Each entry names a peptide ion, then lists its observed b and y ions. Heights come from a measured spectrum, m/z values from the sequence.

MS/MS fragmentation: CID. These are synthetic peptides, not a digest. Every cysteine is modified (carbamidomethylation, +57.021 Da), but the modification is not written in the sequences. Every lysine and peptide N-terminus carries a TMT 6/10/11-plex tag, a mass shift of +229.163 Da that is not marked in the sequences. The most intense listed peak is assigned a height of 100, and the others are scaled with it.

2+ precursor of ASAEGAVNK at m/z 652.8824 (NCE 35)
301.207 25 b1+
330.716 1 y4++
359.226 2 y5++
376.276 37 y1+
388.239 25 b2+
423.748 2 y6++
459.276 23 b3+
490.319 56 y2+
588.319 84 b4+
589.387 55 y3+
645.341 14 b5+
660.424 9 y4+
716.378 51 b6+
717.446 100 y5+
815.446 46 b7+
846.488 29 y6+
917.525 22 y7+
929.489 24 b8+
1004.557 51 y8+

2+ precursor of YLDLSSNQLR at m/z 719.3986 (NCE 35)
288.203 1 y2+
393.234 12 b1+
416.262 2 y3+
466.743 4 y8++
506.318 11 b2+
523.285 5 y9++
530.305 2 y4+
617.337 4 y5+
621.345 100 b3+
704.369 41 y6+
734.429 16 b4+
817.453 84 y7+
821.461 14 b5+
908.493 11 b6+
932.480 19 y8+
1022.536 9 b7+
1045.564 17 y9+
1150.594 9 b8+
1263.678 6 b9+

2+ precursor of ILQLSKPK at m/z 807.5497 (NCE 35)
343.254 8 b1+
376.276 22 y1+
456.338 8 b2+
473.328 48 y2+
515.855 3 y5++
571.389 9 b6++
579.884 7 y6++
584.397 10 b3+
636.426 17 y7++
697.481 24 b4+
784.513 100 b5+
830.586 3 y3+
917.618 16 y4+
1030.703 12 y5+
1141.771 23 b6+
1158.761 11 y6+
1238.824 8 b7+
1271.845 9 y7+

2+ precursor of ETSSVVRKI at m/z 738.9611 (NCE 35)
359.213 22 b1+
422.303 1 y5++
460.260 8 b2+
465.819 2 y6++
489.360 20 y2+
494.785 7 b7++
509.335 7 y7++
547.292 6 b3+
559.858 85 y8++
634.325 12 b4+
645.461 10 y3+
673.414 100 b8++
733.393 2 b5+
744.529 6 y4+
832.461 10 b6+
843.598 5 y5+
930.630 12 y6+
988.562 18 b7+
1017.662 16 y7+
1118.709 33 y8+

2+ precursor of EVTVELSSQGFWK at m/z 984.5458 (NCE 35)
359.213 36 b1+
376.276 50 y1+
458.281 35 b2+
491.271 2 y6++
559.329 48 b3+
562.355 46 y2+
658.397 44 b4+
705.385 2 y10++
709.423 18 y3+
755.909 2 y11++
766.445 59 y4+
787.440 100 b5+
805.443 4 y12++
894.503 21 y5+
900.524 73 b6+
987.556 10 b7+
1068.568 85 y7+
1074.588 10 b8+
1181.652 57 y8+
1202.647 16 b9+
1259.668 17 b10+
1310.694 70 y9+
1406.736 22 b11+
1409.763 22 y10+
1510.810 41 y11+
1592.816 19 b12+
1609.879 19 y12+

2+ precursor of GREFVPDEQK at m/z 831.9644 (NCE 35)
376.276 12 y1+
443.293 6 b2+
504.334 23 y2+
515.780 5 b7++
572.335 6 b3+
580.301 3 b8++
633.377 95 y3+
644.330 3 b9++
688.872 3 y9++
719.404 6 b4+
748.404 3 y4+
818.472 23 b5+
845.457 36 y5+
915.525 2 b6+
944.525 5 y6+
1030.552 100 b7+
1091.593 9 y7+
1159.594 15 b8+
1220.636 6 y8+
1287.653 6 b9+